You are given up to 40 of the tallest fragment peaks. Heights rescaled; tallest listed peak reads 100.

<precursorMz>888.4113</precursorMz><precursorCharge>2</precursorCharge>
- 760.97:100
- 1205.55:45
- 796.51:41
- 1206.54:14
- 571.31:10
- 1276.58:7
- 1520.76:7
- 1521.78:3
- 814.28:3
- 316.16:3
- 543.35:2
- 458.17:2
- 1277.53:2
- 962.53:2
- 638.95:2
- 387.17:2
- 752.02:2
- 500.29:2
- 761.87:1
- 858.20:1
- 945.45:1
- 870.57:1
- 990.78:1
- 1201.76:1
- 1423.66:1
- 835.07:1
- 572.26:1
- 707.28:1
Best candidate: AIAPFAPYMSEEMYR
P(correct): 0.99
Modified residues: none
Elemental formula: C81H118N18O23S2
Monoisotopic mass: 1774.8059 Da
Error: +1.2 ppm
Matched intensity: 92%
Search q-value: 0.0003
Residues whose order the peaks leave open: A1-I2, P4-F5, P7-M9, S10-R15
Identified fragments:
ion	m/z
b(5)	500.29
a(6)	543.35
b(6)	571.31
b(6) iso1	572.26
y(12) 2+	760.97
y(13) 2+	796.51
y(6)	814.28
b(9)	962.53
y(9)	1205.55
y(9) iso1	1206.54
y(10)	1276.58
y(10) iso1	1277.53
y(12)	1520.76
y(12) iso1	1521.78

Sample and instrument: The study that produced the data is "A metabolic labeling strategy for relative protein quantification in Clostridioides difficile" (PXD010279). Material from Clostridioides difficile 630 was analysed. Conditions of this sample: strain: 630Δerm; material: cells; extract: cytosolic protein fraction; medium: brain heart infusion (BHI) complex medium; time: late exponential phase; internal standard: 15N-labelled cells grown on 15N-CDCM. The proteins underwent trypsin digestion. The peptide ions were fragmented by CID; the mass spectrometer was LTQ Orbitrap Velos. Fragments were measured at unit resolution, so match them within 0.5 m/z.